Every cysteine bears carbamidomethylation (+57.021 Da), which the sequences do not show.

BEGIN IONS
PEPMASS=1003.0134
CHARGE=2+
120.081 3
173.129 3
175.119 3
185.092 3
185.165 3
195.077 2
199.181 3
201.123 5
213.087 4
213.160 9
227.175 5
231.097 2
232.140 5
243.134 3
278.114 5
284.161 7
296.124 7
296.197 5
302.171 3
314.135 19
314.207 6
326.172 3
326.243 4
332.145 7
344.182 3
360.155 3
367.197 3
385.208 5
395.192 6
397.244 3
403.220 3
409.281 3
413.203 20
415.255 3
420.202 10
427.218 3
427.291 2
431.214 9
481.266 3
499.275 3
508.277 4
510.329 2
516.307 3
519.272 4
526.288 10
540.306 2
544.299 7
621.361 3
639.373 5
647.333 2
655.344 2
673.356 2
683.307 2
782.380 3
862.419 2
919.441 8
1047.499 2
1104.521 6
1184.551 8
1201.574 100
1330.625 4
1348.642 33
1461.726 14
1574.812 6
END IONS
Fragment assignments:
imm(F): 120.081
internal-TV-CO: 173.129
y1: 175.119
internal-VL-CO: 185.165
internal-LL-CO: 199.181
internal-TV: 201.123
b2-H2O: 213.087
internal-VL: 213.160
internal-LL: 227.175
b2: 231.097
y2: 232.140
internal-TTV-H2O: 284.161
internal-TVL-H2O: 296.197
internal-TTV: 302.171
b3-H2O: 314.135
internal-TVL: 314.207
internal-VLL: 326.243
b3: 332.145
a4: 403.220
b4-H2O: 413.203
internal-TTVL: 415.255
y4: 420.202
internal-TVLL: 427.291
b4: 431.214
a5: 516.307
y5: 519.272
b5-H2O: 526.288
b5: 544.299
b6-H2O: 639.373
y6: 647.333
y8: 862.419
y9: 919.441
y10: 1047.499
y11: 1104.521
y12-NH3: 1184.551
y12: 1201.574
y13-H2O: 1330.625
y13: 1348.642
y14: 1461.726
y15: 1574.812
Match: ETTVLLFPGQGSQQVGMGR
Chance of being right: 0.99
Bond coverage: 15 of 18 | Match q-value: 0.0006 | Residues the ladder does not order: E1-T2, S12-Q13, G16-M17

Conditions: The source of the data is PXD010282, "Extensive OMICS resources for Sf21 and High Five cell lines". The study covers Spodoptera frugiperda and Trichoplusia ni. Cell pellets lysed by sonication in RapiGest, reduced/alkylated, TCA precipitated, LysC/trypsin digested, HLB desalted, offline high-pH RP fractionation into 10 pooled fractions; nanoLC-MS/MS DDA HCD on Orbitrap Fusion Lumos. Conditions of this sample: strain: Sf21; material: cells; extract: tryptic peptides, high pH reversed-phase prefractionated; method: MaxQuant Andromeda peak list, HCD FTMS. Protein digestion was performed with trypsin. Charge deconvolution was applied to those fragments whose charge was readable.